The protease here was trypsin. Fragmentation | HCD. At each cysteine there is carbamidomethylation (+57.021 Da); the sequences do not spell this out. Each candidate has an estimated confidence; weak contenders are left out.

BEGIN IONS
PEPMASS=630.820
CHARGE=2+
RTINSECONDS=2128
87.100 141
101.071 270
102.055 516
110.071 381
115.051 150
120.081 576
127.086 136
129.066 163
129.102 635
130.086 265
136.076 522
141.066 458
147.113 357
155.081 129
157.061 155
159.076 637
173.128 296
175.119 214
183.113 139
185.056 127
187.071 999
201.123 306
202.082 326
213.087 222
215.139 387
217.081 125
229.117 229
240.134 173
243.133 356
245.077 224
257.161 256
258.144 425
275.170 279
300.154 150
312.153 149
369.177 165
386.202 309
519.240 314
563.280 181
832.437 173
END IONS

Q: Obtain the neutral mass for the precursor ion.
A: First m/z − 1.00728, then × 2: 1259.625 Da.

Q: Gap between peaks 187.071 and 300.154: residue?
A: Difference 113.083, in line with leucine or isoleucine (L/I) (residue mass 113.084).

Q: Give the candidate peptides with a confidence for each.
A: GELETVLDEQK
Match probability: 99%

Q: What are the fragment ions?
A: 147.113: y1 +K; 275.170: y2 +Q; 519.240: y4 +DE; 832.437: y7 +TVL; 187.071: b2 +GE; 300.154: b3 +L; 129.102: y1-H2O; 130.086: y1-NH3; 257.161: y2-H2O; 258.144: y2-NH3; 386.202: y3-H2O; 159.076: a2; 101.071: imm. Q; 102.055: imm. E

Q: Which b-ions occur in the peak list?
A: b2 and b3.

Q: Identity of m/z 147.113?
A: m/z 147.113 = y1; the last residue (K), charge 1+.

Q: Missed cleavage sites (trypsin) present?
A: The peptide contains none.